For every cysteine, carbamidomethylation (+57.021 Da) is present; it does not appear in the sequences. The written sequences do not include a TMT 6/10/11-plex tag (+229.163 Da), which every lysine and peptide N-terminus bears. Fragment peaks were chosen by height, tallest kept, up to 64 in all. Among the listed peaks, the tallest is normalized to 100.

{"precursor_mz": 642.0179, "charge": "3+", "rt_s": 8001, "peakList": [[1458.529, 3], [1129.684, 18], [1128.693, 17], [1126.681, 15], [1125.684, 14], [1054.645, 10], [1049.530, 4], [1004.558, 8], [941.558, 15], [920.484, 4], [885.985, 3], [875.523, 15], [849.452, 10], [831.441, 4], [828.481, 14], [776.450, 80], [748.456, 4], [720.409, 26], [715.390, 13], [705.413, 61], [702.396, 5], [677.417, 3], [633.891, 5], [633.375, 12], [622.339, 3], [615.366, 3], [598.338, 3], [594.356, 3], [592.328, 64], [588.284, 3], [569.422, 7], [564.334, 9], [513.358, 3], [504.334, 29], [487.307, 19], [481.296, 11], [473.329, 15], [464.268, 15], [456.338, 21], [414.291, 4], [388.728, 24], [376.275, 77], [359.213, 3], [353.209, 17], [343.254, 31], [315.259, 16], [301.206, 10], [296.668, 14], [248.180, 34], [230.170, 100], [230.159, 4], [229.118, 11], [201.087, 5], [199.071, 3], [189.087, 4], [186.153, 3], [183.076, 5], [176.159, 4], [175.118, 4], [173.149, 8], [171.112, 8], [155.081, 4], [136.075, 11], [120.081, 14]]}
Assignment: AYQLAVEAESEQK
ID confidence: 0.99
Modified residues: only the fixed ones; Molecular formula: C79[13C]8H140N18[15N]2O28; Calculated monoisotopic mass: 1923.0355 Da; Cleavages seen: 12 of 12; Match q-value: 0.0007; Species: Homo sapiens; Observed mass: 1923.032 Da; Cleavage: one end was not made by the enzyme; Order taken from the database: none
Peak annotations: immonium Y 136.075, int AV 171.112, int EA-H2O 183.076, int EA 201.087, int VE 229.118, intact tag 230.170, b1 301.206, y1 376.275, b2 464.268, y2-NH3 487.307, y2 504.334, a3 564.334, b3 592.328, y3-H2O 615.366, y3 633.375, a4 677.417, y4-H2O 702.396, b4 705.413, y4 720.409, a5 748.456, b5 776.450, y5-H2O 831.441, y5 849.452, b6 875.523, y6 920.484, b7 1004.558, y7 1049.530

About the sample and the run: The sample was sourced from Homo sapiens. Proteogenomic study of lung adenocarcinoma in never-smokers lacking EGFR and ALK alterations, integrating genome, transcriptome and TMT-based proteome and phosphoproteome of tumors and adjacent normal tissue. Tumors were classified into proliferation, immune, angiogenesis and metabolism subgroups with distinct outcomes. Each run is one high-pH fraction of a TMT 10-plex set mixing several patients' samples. The sample: material: lung tissue; clinical group: never-smoker lung adenocarcinoma without EGFR or ALK alteration; extract: tryptic peptides, high-pH reversed-phase fraction, global proteome; fraction: 5. The protease used was trypsin. Measured on Q Exactive (HCD).